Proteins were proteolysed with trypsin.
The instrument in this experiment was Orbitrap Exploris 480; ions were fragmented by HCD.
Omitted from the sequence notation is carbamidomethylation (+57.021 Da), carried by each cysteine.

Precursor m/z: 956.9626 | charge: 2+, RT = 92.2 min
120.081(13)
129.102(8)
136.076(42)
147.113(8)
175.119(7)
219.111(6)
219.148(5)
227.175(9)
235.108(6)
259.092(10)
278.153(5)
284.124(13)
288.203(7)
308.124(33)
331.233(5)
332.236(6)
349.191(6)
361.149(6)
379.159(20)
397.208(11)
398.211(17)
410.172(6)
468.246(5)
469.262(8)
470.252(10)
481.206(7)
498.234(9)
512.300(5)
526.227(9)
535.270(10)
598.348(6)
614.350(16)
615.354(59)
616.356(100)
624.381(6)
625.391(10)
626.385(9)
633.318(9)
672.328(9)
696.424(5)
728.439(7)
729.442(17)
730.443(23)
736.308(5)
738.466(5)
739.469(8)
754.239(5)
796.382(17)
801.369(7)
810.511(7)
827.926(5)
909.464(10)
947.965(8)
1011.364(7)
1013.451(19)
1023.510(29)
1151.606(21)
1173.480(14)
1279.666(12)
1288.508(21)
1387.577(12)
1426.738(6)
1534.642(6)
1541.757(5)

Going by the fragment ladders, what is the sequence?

A precursor at m/z 956.9626 with charge 2+ means a neutral mass of 1911.911 Da.

y ions, from the C-terminus, starting at water plus a proton (19.018):
y1 175.119: +156.101 = R
y2 288.203: +113.084 = L/I
y ion 633.318: +345.115 = residues not identified by this step
y ion 796.382: +163.064 = Y
y ion 909.464: +113.082 = L/I
y ion 1023.510: +114.046 = N
y ion 1151.606: +128.096 = K
y ion 1279.666: +128.060 = Q
y ion 1426.738: +147.072 = F
y ion 1541.757: +115.019 = D
End of the y ladder to MH+: 371.16 = residues not identified by this step

These singly charged ions give only part of the sequence: (371.16 Da)DFQKNLY(345.115 Da)LR. Any L could be I.

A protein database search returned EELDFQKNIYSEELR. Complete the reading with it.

371.16 Da is EEL, whose residues add up to 371.169.
345.115 Da is SEE, whose residues add up to 345.117.
Calculated mass 1911.921 Da; observed 1911.911 Da.

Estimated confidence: very strong, 99%
Peak labels:
136.076 → Imm-Y
1023.510 → y8+
1151.606 → y9+
796.382 → y6+
120.081 → Imm-F
1279.666 → y10+
259.092 → b2+
909.464 → y7+
633.318 → y5+
947.965 → parent-H2O++
288.203 → y2+
175.119 → y1+
1426.738 → y11+
1541.757 → y12+
827.926 → y13++
Likely interfering peptide: SGYAFVDCPDEHWAMK [z=2] - y1+ 147.113, y2+ 278.153, b3+ 308.124, y3+ 349.191, b4+ 379.159, b5+ 526.227, y4+ 535.270, y5+ 672.328, y6+ 801.369, y8+ 1013.451, y9+ 1173.480, y10+ 1288.508, y11+ 1387.577, y12+ 1534.642